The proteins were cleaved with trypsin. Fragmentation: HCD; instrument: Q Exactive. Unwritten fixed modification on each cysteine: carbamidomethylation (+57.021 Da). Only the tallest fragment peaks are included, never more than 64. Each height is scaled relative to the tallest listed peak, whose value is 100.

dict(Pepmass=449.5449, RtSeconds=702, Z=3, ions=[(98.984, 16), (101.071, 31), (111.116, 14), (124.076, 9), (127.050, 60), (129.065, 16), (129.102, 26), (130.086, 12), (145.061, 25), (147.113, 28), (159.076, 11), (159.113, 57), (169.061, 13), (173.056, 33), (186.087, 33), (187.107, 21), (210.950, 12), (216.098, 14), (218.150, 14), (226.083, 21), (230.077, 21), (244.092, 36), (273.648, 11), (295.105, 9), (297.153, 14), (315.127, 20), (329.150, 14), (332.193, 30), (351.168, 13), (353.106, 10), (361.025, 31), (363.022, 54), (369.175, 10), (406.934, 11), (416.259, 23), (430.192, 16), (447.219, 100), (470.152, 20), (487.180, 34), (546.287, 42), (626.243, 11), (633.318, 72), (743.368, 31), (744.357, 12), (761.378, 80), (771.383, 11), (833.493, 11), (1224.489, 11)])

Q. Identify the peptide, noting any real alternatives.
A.
1. GDANEVGASVDNAK (almost certain)

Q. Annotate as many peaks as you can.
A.
m/z 447.219: y4
m/z 761.378: y8
m/z 633.318: y6
m/z 159.113: int(SV-CO)
m/z 546.287: y5
m/z 244.092: b3
m/z 487.180: b5
m/z 186.087: int(AN)
m/z 173.056: b2
m/z 743.368: y8-H2O
m/z 101.071: int(GA-CO)
m/z 332.193: y3
m/z 147.113: y1
m/z 129.102: y1-H2O
m/z 145.061: a2
m/z 187.107: int(SV)
m/z 226.083: b3-H2O
m/z 230.077: int(DN)
m/z 315.127: int(ANE)
m/z 470.152: b5-NH3
m/z 430.192: y4-NH3
m/z 129.065: int(GA)
m/z 218.150: y2
m/z 216.098: a3
m/z 744.357: y8-NH3
m/z 130.086: y1-NH3
m/z 273.648: y5++
m/z 159.076: int(AS)
m/z 626.243: b7-NH3

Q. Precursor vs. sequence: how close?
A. The mass error is +1.4 ppm, as the calculated m/z is 449.5443.

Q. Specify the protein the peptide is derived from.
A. Glucan endo-1,3-beta-glucosidase 7 (At4g34480, Q9M069, Arabidopsis thaliana), residues 271 to 284; number of other genes with the same peptide: 4.